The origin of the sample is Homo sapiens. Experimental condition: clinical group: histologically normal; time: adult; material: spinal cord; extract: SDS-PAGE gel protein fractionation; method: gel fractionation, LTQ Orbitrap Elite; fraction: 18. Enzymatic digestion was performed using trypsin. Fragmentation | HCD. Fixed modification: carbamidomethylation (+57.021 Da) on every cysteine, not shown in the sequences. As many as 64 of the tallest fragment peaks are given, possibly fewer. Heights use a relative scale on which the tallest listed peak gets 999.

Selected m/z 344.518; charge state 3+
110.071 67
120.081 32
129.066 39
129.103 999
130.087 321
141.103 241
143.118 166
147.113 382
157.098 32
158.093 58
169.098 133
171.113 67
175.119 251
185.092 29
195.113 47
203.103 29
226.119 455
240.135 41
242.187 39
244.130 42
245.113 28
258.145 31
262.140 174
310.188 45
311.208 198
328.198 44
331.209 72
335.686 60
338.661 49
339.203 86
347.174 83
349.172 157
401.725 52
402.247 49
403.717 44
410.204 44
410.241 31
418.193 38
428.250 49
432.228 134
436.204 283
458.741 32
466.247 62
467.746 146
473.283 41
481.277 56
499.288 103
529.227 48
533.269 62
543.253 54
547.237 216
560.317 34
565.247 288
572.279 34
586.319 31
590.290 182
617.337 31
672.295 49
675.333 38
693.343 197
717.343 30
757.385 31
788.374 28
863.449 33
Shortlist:
* PAGLKESSDK (99%)
Mods: none | Molecular formula: C43H74N12O17 | Calculated mass: 1030.5295 Da | Intensity explained: 74% | Organism: Homo sapiens
Marked peaks: 129.066 = int(AG), 129.103 = y(1)-H2O, 130.087 = y(1)-NH3, 141.103 = a(2), 143.118 = int(GL-CO), 147.113 = y(1), 169.098 = b(2), 171.113 = int(GL), 226.119 = b(3), 240.135 = int(KE-H2O), 242.187 = int(LK), 244.130 = y(2)-H2O, 245.113 = y(2)-NH3, 258.145 = int(KE), 262.140 = y(2), 311.208 = a(4), 338.661 = y(6)-NH3²⁺, 339.203 = b(4), 347.174 = y(6)²⁺, 349.172 = y(3), 403.717 = y(7)²⁺, 418.193 = y(4)-H2O, 428.250 = int(GLKE), 432.228 = y(8)²⁺, 436.204 = y(4), 458.741 = y(9)-H2O²⁺, 467.746 = y(9)²⁺, 547.237 = y(5)-H2O, 565.247 = y(5), 675.333 = y(6)-H2O, 693.343 = y(6), 863.449 = y(8)